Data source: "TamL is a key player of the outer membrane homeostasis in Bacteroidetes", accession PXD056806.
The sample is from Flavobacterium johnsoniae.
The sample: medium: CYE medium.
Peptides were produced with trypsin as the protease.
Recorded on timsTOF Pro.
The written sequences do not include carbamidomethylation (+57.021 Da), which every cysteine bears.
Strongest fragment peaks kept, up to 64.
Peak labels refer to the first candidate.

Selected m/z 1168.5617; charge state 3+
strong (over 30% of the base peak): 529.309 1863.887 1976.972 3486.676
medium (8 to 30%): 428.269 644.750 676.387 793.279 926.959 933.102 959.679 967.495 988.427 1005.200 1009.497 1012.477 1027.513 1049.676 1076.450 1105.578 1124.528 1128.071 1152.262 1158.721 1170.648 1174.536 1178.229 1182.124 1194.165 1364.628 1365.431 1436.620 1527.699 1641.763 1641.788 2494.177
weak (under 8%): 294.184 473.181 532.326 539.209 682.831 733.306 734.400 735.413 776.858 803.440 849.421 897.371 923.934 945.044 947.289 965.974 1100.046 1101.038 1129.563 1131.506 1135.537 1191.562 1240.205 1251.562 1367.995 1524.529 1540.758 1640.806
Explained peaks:
| m/z | ion |
|---|---|
| 428.269 | y4 |
| 473.181 | b4 |
| 529.309 | y5 |
| 676.387 | y6 |
| 733.306 | b6 |
| 776.858 | y13^2 |
| 923.934 | y16-NH3^2 |
| 1174.536 | y10 |
| 1251.562 | b10 |
| 1364.628 | b11 |
| 1527.699 | b12 |
| 1640.806 | b13 |
| 1863.887 | y16 |
| 1976.972 | y17 |
Interpretation: DLEDPYYNQILYIPTLTYNYYDGFTPGVR (good)
Mods: none; Molecular formula: C165H231N35O50; Error: +0.7 ppm; Explained intensity: 36%; Bonds covered: 11 of 28; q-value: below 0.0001